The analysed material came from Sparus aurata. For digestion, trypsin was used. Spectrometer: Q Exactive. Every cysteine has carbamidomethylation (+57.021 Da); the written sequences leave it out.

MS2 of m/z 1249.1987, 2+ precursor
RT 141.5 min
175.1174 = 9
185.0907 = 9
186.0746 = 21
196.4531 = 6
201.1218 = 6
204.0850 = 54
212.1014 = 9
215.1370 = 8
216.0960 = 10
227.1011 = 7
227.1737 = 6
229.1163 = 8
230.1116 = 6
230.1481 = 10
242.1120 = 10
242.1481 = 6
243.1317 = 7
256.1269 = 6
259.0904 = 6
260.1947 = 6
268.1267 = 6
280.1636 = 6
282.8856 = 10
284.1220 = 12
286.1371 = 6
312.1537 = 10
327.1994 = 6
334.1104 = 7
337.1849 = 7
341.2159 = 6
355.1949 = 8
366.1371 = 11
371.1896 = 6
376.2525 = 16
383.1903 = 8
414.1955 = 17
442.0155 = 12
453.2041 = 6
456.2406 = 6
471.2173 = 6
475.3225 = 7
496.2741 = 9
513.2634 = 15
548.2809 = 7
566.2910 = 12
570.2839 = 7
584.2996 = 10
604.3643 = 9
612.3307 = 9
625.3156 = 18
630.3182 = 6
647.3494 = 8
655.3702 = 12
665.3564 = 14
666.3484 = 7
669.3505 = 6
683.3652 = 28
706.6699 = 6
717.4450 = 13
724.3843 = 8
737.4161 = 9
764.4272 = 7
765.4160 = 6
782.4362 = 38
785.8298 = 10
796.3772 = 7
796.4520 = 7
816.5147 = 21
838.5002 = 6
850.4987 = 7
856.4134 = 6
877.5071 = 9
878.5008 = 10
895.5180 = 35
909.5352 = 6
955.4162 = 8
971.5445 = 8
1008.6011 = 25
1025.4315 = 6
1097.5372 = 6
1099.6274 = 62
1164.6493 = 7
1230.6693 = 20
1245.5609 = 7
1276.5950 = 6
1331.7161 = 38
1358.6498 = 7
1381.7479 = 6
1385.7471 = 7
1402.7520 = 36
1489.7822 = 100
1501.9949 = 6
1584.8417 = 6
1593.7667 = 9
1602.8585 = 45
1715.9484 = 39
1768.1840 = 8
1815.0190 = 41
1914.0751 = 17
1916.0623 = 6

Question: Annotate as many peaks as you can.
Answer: 185.0907 int PS; 201.1218 int LS; 212.1014 int TQ-H2O; 215.1370 int LE-CO; 227.1737 int LL; 229.1163 int EV; 230.1116 int TQ; 230.1481 int TK; 242.1120 int GPS; 243.1317 int LE; 268.1267 int PST-H2O; 284.1220 int PAD; 286.1371 int PST; 327.1994 a4+; 337.1849 b4-H2O+; 355.1949 b4+; 376.2525 y3+; 383.1903 int PADV; 414.1955 int PSTQ; 456.2406 b5+; 475.3225 y4+; 496.2741 int PADVL; 513.2634 int PSTQV; 566.2910 b6-H2O+; 584.2996 b6+; 604.3643 y5+; 612.3307 int PSTQVV; 625.3156 int PADVLE; 655.3702 a7+; 665.3564 b7-H2O+; 666.3484 b7-NH3+; 683.3652 b7+; 717.4450 y6+; 764.4272 b8-H2O+; 765.4160 b8-NH3+; 782.4362 b8+; 816.5147 y7+; 877.5071 b9-H2O+; 878.5008 b9-NH3+; 895.5180 b9+; 1008.6011 b10+; 1099.6274 y10+; 1230.6693 y11+; 1331.7161 y12+; 1402.7520 y13+; 1489.7822 y14+; 1584.8417 y15-H2O+; 1602.8585 y15+; 1715.9484 y16+; 1815.0190 y17+; 1914.0751 y18+

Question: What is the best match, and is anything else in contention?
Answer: LGPSTQVVLLSATMPADVLEVTKK
Est. probability: 99%
Next best: none close